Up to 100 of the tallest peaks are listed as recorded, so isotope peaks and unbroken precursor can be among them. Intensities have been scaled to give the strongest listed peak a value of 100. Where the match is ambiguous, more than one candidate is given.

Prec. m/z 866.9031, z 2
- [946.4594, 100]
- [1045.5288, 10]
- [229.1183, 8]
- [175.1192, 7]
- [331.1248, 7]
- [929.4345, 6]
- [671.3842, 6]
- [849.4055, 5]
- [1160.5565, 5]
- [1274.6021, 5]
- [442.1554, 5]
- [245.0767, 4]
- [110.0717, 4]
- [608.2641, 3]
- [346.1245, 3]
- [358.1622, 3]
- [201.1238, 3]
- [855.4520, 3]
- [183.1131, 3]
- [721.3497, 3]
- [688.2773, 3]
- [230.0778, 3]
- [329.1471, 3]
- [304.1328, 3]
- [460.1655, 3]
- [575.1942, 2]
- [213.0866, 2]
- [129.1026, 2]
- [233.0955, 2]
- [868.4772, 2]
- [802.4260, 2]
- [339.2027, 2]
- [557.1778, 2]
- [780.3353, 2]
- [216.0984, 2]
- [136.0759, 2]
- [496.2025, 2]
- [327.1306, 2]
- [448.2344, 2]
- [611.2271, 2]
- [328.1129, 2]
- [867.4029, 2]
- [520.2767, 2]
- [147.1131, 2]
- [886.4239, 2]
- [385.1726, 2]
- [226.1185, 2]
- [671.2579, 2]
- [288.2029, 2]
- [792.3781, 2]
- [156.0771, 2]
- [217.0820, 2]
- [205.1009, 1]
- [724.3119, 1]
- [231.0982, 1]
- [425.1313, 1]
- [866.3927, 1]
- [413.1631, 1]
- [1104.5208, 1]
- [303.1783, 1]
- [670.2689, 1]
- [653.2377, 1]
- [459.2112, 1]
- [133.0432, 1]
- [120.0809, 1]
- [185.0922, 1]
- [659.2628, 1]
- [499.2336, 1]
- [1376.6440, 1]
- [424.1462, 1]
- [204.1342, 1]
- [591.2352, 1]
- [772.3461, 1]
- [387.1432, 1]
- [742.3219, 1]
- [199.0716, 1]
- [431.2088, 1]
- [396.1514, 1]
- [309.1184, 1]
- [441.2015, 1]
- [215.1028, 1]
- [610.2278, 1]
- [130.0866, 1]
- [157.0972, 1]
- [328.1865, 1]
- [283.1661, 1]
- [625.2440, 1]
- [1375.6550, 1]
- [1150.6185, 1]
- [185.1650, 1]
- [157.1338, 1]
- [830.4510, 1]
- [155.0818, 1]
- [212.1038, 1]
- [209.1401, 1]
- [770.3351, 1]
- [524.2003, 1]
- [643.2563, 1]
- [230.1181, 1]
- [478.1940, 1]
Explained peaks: imm. C(cam) (133.0432), int(PG) (155.0818), y1 (175.1192), a2 (201.1238), int(ET-H2O) (213.0866), int(DV) (215.1028), int(TN) (216.0984), int(DE-CO) (217.0820), int(PGA) (226.1185), b2 (229.1183), int(ND) (230.0778), int(ET) (231.0982), int(DE) (245.0767), y2 (288.2029), int(DET-H2O) (328.1129), int(NDV) (329.1471), int(TND) (331.1248), int(PGAL) (339.2027), int(DET) (346.1245), b3 (358.1622), y3-NH3 (431.2088), b4-H2O (441.2015), y3 (448.2344), b4 (459.2112), int(DETN) (460.1655), int(PGALC(cam)) (499.2336), y4-NH3 (591.2352), y4 (608.2641), int(PGALC(cam)C(cam)) (659.2628), b6-H2O (670.2689), b6-NH3 (671.2579), b6 (688.2773), y5 (721.3497), y7 (849.4055), y8-NH3 (929.4345), y8 (946.4594), y9 (1045.5288), y10 (1160.5565), y11 (1274.6021), y12 (1375.6550)
Proposed sequence: LDETNDVPGALC(cam)C(cam)IR (high)
Molecular formula: C70H117N21O26S2 | Monoisotopic mass: 1731.7920 Da | Precursor mass error: -0.2 ppm | Intensity explained: 69% | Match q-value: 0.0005 | Measured neutral mass: 1731.792 Da | Residues whose order the peaks leave open: L1-D2, G9-A10

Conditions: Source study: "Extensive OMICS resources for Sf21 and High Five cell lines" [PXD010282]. Organisms in this study: Spodoptera frugiperda and Trichoplusia ni. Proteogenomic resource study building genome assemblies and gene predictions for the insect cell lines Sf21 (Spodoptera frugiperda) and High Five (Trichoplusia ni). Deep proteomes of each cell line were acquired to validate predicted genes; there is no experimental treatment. Recorded for this sample: strain: Sf21; material: cells; extract: tryptic peptides, high pH reversed-phase prefractionated; method: MaxQuant Andromeda peak list, HCD FTMS. The protease here was trypsin. Multiply charged fragments may be listed at their singly charged m/z, since the data were charge-deconvoluted.